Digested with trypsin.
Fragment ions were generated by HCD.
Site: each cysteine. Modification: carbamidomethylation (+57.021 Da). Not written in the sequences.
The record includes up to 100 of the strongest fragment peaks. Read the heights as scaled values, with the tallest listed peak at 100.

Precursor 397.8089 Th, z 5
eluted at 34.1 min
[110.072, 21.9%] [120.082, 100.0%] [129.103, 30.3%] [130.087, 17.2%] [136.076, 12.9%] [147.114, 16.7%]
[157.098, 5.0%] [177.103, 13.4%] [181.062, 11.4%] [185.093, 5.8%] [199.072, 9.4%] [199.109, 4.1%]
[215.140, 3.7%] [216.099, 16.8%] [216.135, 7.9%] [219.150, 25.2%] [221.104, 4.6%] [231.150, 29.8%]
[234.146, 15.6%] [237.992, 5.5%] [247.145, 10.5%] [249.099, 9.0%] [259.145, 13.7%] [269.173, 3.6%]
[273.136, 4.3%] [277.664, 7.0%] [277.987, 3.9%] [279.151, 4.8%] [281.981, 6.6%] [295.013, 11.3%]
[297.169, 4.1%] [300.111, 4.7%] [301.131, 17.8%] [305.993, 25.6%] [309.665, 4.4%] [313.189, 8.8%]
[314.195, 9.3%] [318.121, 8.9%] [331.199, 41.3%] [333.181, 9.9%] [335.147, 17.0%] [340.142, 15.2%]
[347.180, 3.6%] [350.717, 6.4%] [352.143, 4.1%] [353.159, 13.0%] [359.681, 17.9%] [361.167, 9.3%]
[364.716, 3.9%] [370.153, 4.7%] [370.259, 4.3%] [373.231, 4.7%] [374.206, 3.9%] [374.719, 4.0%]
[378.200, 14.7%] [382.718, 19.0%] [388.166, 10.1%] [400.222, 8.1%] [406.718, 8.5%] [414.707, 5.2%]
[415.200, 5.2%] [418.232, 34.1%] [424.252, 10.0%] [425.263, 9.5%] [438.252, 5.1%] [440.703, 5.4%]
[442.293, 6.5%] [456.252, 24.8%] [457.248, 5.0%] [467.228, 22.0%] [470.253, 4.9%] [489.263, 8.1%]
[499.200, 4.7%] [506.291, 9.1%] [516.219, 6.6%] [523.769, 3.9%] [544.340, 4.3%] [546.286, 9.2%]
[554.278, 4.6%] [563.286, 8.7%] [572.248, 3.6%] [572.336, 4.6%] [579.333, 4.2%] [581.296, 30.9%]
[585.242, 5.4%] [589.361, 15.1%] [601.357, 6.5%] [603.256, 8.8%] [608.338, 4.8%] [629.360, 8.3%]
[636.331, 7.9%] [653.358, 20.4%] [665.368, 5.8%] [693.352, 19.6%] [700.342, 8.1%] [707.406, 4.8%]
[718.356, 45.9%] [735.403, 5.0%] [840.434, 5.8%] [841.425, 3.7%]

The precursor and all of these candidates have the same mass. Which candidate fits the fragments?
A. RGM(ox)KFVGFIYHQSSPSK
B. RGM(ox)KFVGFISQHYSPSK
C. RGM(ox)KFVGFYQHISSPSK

Candidate B: RGM(ox)KFVGFISQHYSPSK. Looking at matched b and y ions, we get 11 for A, 14 for B and 11 for C.

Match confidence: firm
Ion assignments: imm H at 110.072, imm F at 120.082, y1-H2O at 129.103, y1-NH3 at 130.087, imm Y at 136.076, y1 at 147.114, y3-H2O²⁺ at 157.098, internal SP at 185.093, internal SQ at 216.099, y2-H2O at 216.135, internal FV-CO at 219.150, y2 at 234.146, internal FV at 247.145, internal HY-CO at 273.136, b3-CH4SO at 297.169, internal HY at 301.131, b5-H2O²⁺ at 309.665, y3-H2O at 313.189, y3 at 331.199, internal SQH-H2O at 335.147, internal SQH at 353.159, y6²⁺ at 359.681, b3 at 361.167, internal HYS-H2O at 370.153, internal HYS at 388.166, y4-H2O at 400.222, y7-H2O²⁺ at 414.707, y7-NH3²⁺ at 415.200, y4 at 418.232, b4-CH4SO at 425.263, y8²⁺ at 467.228, b8²⁺ at 470.253, b4 at 489.263, y9²⁺ at 523.769, y5-H2O at 563.286, b5-CH4SO at 572.336, y5 at 581.296, a5 at 608.338, b5 at 636.331, y6-H2O at 700.342, a6 at 707.406, y6 at 718.356, b6 at 735.403